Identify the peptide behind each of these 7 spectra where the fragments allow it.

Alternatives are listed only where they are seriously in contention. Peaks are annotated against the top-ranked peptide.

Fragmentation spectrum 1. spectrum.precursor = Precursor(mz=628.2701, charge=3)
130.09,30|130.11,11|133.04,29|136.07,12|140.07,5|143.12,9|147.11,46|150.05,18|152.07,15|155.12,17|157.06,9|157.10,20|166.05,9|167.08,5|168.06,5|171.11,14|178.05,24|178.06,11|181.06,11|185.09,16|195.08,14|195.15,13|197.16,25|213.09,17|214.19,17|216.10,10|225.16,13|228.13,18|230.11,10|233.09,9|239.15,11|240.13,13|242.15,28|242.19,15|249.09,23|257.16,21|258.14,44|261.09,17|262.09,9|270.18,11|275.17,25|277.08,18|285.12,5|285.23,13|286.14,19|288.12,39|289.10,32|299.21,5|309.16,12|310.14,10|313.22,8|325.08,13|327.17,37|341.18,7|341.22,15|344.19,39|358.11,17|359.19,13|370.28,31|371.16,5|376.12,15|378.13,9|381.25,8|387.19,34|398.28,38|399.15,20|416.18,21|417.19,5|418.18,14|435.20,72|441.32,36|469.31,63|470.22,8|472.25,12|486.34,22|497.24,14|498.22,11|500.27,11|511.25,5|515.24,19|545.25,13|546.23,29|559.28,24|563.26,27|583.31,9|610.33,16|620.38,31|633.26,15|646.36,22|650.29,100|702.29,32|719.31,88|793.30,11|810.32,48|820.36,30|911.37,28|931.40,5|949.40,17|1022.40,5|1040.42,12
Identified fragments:
y1 +K 147.11
y2 +Q 275.17
y3 +C(cam) 435.20
y4 +Q 563.26
y5 +S 650.29
y6 +C(cam) 810.32
y7 +T 911.37
y8 +E 1040.42
b2 +KI 242.19
b3 +G 299.21
b4 +V 398.28
b5 +A 469.31
y1-NH3 130.09
y2-H2O 257.16
y2-NH3 258.14
y3-H2O 417.19
y3-NH3 418.18
y4-H2O 545.25
y4-NH3 546.23
y5-NH3 633.26
y6-NH3 793.30
y8-H2O 1022.40
b2-NH3 225.16
b4-NH3 381.25
a2 214.19
a4 370.28
a5 441.32
internal GVA 228.13
internal IGV 270.18
internal IGVA 341.22
internal C(cam)SQ 376.12
Imm-C(cam) 133.04
Imm-Y 136.07
Sequences that fit:
1. KIGVAY(ph)METC(cam)SQC(cam)QK, 98%
PTMs: phosphorylation on Y6, carbamidomethylation on C10 and carbamidomethylation on C13
Mass error: +3.2 ppm
Neutral mass: 1881.788 Da

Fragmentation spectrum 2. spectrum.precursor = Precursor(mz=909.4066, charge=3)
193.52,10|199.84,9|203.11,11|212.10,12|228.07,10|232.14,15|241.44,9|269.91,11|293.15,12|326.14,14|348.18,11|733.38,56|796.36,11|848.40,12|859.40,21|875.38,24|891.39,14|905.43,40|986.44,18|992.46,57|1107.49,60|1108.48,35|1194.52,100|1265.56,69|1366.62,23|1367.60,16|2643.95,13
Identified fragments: -
Sequences that fit: unknown
Neutral mass: 2725.198 Da

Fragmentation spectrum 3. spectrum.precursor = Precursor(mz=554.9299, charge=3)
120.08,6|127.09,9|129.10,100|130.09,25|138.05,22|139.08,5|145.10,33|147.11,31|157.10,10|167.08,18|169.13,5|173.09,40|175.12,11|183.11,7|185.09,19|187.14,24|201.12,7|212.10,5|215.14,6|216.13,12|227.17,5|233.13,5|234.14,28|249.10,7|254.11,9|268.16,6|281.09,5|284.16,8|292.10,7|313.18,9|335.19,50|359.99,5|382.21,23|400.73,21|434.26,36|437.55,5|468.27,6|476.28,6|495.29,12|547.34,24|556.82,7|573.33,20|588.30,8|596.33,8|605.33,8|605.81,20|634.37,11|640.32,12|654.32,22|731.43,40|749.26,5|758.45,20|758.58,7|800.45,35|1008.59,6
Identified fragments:
y1 +K 147.11
y2 +S 234.14
y3 +T 335.19
y4 +V 434.26
y5 +L 547.34
y6 +S 634.37
y7 +P 731.43
y11 2+ 605.81
b2 +AT 173.09
y1-H2O 129.10
y1-NH3 130.09
y2-H2O 216.13
y8-H3PO4 800.45
y8-H3PO4 2+ 400.73
y11-H3PO4 2+ 556.82
y12-H3PO4 2+ 640.32
b3-H2O 268.16
a2 145.10
internal PS-CO 157.10
internal PS-H2O 167.08
internal SL-H2O 183.11
internal PS 185.09
internal TL-CO 187.14
internal SL 201.12
internal TL 215.14
internal LS(ph) 281.09
internal PSK 313.18
Sequences that fit:
1. ATLS(ph)PSKS(ph)PSLVTSK, 95%
PTMs: phosphorylation on S4 and phosphorylation on S8
Mass error: +0.0 ppm
Neutral mass: 1661.768 Da

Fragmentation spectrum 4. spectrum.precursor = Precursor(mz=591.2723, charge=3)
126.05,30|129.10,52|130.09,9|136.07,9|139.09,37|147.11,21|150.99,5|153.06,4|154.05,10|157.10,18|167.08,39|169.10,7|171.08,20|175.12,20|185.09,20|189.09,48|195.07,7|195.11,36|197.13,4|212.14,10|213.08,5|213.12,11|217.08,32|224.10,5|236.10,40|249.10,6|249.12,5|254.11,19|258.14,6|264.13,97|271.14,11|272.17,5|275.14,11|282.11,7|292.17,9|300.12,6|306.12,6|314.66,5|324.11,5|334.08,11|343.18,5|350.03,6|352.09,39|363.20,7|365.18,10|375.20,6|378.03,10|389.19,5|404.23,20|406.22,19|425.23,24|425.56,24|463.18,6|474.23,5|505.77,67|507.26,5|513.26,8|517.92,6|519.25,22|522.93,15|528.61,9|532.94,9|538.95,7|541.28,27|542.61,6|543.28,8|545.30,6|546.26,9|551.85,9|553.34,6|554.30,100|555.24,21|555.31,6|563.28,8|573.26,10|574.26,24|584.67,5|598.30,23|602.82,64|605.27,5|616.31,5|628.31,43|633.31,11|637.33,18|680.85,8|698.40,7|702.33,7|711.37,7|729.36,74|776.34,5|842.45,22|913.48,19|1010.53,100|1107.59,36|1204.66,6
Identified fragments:
y1 +R 175.12
y3 +TQ 404.23
y4 +H 541.28
y4 2+ 271.14
y5 +S 628.31
y5 2+ 314.66
y6 +T 729.36
y6 2+ 365.18
y7 +I 842.45
y8 +A 913.48
y9 +P 1010.53
y9 2+ 505.77
y10 +P 1107.59
y10 2+ 554.30
y11 2+ +P 602.82
y14 3+ +PSS(ph) 519.25
b2 +SE 217.08
y10-H2O 2+ 545.30
y12-H3PO4 2+ 637.33
y13-H3PO4 2+ 680.85
a2 189.09
internal PS-CO 157.10
internal PS-H2O 167.08
internal PA 169.10
internal PS 185.09
internal PP 195.11
internal PPP 292.17
internal PSS(ph)-H2O 334.08
internal PSS(ph) 352.09
internal PPPA 363.20
Sequences that fit:
1. SEPSS(ph)PPPAITSHTQR, 95%
PTMs: phosphorylation on S5
Mass error: +0.7 ppm
Protein: Transcription factor Sox-3 (sox3, Q68FA4)
Organism: Xenopus tropicalis
Neutral mass: 1770.795 Da

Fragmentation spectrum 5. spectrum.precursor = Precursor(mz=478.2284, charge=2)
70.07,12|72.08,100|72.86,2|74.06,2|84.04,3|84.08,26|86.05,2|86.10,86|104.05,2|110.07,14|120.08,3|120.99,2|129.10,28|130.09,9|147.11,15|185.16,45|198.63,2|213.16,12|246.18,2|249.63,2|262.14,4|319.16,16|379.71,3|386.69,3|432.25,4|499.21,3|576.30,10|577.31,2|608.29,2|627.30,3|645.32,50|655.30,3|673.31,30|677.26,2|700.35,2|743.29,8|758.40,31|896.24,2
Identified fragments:
y1 +K 147.11
y2 +D 262.14
y3 +G 319.16
y4 +L 432.25
y6 +GS 576.30
y7 +S(ph) 743.29
b2 +VL 213.16
y1-H2O 129.10
y1-NH3 130.09
y7-H3PO4 645.32
y8-H3PO4 758.40
y8-H3PO4 2+ 379.71
a2 185.16
Imm-V 72.08
Imm-K-NH3 84.08
Imm-L/I 86.10
y6 isotope 577.31
Sequences that fit:
1. VLS(ph)GSLGDK, 99%
PTMs: phosphorylation on S3
Mass error: -0.1 ppm
Neutral mass: 954.442 Da

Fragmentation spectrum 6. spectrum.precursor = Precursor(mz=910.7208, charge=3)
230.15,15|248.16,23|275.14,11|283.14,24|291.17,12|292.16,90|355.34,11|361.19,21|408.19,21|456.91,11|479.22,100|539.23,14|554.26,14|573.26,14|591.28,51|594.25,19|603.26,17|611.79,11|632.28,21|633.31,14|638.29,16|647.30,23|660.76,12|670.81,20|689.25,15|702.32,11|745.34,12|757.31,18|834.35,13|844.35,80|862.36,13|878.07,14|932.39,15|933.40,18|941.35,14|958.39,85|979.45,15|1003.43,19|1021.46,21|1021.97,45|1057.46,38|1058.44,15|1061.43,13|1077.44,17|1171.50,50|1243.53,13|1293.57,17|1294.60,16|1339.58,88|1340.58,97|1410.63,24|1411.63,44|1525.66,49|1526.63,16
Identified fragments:
y2 +TK 248.16
y3 +C(cam) 408.19
y4 +A 479.22
y5 +D 594.25
y6 +Y 757.31
y7 +S 844.35
y8 +N 958.39
y9 +V 1057.46
y10 +N 1171.50
y12 +PA 1339.58
y13 +A 1410.63
y14 +N(deam) 1525.66
y19 2+ 1021.46
b2 +KY 292.16
b5 +S(ph)TE 689.25
b9 1077.44
b9 2+ 539.23
b11 2+ +QN(deam) 660.76
y2-H2O 230.15
b2-NH3 275.14
b3-H3PO4 361.19
b5-H3PO4 591.28
b7-H3PO4 745.34
b9-H3PO4 979.45
b10-H3PO4 2+ 554.26
b12-H3PO4 1293.57
b12-H3PO4 2+ 647.30
b23-H3PO4 2+ 1243.53
precursor-H3PO4 3+ 878.07
internal PAN 283.14
internal PGPHQN(deam) 632.28
y19 2+ isotope 1021.97
y9 isotope 1058.44
y12 isotope 1340.58
Sequences that fit:
1. KYS(ph)TEPGPHQN(deam)APANVNSYDAC(cam)TK, 80%
2. KYST(ph)EPGPHQN(deam)APANVNSYDAC(cam)TK, 15%
Neutral mass: 2729.141 Da

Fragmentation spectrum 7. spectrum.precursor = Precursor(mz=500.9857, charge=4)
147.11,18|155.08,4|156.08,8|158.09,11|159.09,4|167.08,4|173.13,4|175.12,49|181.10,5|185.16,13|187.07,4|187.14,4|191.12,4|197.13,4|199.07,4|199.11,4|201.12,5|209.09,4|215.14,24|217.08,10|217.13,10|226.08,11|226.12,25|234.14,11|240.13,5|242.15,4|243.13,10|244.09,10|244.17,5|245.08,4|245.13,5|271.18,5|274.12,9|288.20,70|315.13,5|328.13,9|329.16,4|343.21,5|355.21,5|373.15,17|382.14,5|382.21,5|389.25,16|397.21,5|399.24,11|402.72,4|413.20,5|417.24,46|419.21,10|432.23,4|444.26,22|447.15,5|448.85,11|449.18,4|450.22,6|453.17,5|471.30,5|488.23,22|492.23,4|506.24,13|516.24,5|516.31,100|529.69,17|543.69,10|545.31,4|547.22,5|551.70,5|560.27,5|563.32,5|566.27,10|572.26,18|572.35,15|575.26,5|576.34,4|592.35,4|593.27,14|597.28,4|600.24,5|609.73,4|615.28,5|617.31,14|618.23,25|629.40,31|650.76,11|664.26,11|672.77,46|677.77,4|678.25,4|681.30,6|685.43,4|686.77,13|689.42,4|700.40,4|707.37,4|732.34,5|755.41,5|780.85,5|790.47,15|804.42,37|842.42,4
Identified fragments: -
Sequences that fit: unidentified
Neutral mass: 1999.914 Da

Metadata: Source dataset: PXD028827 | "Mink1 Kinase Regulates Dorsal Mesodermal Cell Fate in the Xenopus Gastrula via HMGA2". Taxonomy: Xenopus tropicalis. Measured on LTQ Orbitrap Elite.